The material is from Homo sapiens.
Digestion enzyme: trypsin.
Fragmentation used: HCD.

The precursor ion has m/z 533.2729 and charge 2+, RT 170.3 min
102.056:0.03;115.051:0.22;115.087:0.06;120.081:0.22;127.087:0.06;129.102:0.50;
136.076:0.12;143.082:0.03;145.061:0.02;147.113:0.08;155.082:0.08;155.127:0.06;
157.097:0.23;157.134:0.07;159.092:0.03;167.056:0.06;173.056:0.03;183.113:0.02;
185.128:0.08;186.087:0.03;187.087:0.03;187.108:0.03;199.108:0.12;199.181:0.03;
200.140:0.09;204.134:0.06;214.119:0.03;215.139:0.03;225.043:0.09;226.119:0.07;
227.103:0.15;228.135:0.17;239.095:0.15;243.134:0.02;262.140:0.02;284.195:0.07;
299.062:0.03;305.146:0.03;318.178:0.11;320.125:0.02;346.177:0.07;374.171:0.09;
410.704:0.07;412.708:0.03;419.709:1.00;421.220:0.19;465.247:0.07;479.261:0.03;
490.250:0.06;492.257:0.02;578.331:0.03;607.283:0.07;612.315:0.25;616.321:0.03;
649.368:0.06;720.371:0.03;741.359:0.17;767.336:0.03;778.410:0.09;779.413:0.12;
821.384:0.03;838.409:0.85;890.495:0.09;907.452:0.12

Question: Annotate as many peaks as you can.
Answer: 147.113 [y1], 204.134 [y2], 318.178 [y3], 465.247 [y4], 612.315 [y5], 741.359 [y6], 838.409 [y7], 419.709 [y7++], 115.051 [b1], 228.135 [b2], 129.102 [y1-H2O], 187.108 [y2-NH3], 821.384 [y7-NH3], 410.704 [y7-H2O++], 200.140 [a2], 199.108 [PE-CO internal], 227.103 [PE internal], 374.171 [PEF internal], 102.056 [imm E], 120.081 [imm F]

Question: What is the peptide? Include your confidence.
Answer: (+43.01)-ALPEFFNGK
Assignment confidence: very strong

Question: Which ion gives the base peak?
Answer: That peak, m/z 419.709, is y7++: the last 7 residues (PEFFNGK), charge 2+.

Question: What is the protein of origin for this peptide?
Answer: SWI/SNF complex subunit SMARCC1 (SMARCC1, Q92922), residues 470 to 478 (other genes whose proteins hold it: 1).

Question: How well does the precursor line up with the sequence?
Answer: Calculation gives m/z 533.2718, hence an error of +2.0 ppm.

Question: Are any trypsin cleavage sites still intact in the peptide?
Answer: None were missed.